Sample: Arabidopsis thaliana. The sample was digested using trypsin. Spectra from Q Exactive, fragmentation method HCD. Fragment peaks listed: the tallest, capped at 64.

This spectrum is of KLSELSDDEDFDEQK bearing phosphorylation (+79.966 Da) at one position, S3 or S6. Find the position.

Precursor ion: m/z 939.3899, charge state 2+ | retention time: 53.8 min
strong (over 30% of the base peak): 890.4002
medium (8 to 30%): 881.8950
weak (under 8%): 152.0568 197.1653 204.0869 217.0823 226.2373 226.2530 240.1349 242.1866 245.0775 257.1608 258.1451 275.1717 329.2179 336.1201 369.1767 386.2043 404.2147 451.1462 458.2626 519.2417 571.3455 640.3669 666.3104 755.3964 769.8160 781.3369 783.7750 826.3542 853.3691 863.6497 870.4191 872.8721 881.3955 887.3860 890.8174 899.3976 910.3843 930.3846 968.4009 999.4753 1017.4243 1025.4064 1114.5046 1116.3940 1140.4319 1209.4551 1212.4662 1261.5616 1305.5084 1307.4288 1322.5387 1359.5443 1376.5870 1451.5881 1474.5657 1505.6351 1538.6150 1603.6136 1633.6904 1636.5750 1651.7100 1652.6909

Assigned site S6: KLSELS(ph)DDEDFDEQK. The signal assigned to b(4) at 458.2626, b(5) at 571.3455 and y(10) at 1307.4288 is compatible with S6 and not with S3.

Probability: 0.99
Assigned peaks: y(2) = 275.1717, y(3) = 404.2147, y(4) = 519.2417, y(5) = 666.3104, y(6) = 781.3369, y(7) = 910.3843, y(8) = 1025.4064, y(9) = 1140.4319, y(10) = 1307.4288, y(13) = 1636.5750, b(2) = 242.1866, b(3) = 329.2179, b(4) = 458.2626, b(5) = 571.3455, b(7) = 853.3691, b(8) = 968.4009, b(10) = 1212.4662, b(11) = 1359.5443, b(12) = 1474.5657, b(13) = 1603.6136, y(2)-H2O = 257.1608, y(2)-NH3 = 258.1451, y(3)-H2O = 386.2043, y(10)-H3PO4 = 1209.4551, y(11)-H3PO4 = 1322.5387, y(12)-H3PO4 = 1451.5881, y(13)-H3PO4 = 1538.6150, y(13)-H3PO4²⁺ = 769.8160, y(14)-H3PO4 = 1651.7100, y(14)-H3PO4²⁺ = 826.3542, b(6)-H3PO4 = 640.3669, b(7)-H3PO4 = 755.3964, b(8)-H3PO4 = 870.4191, b(9)-H3PO4 = 999.4753, b(11)-H3PO4 = 1261.5616, b(12)-H3PO4 = 1376.5870, b(13)-H3PO4 = 1505.6351, b(14)-H3PO4 = 1633.6904, parent-H3PO4²⁺ = 890.4002, parent-H2O²⁺ = 930.3846, int SE = 217.0823, int DE = 245.0775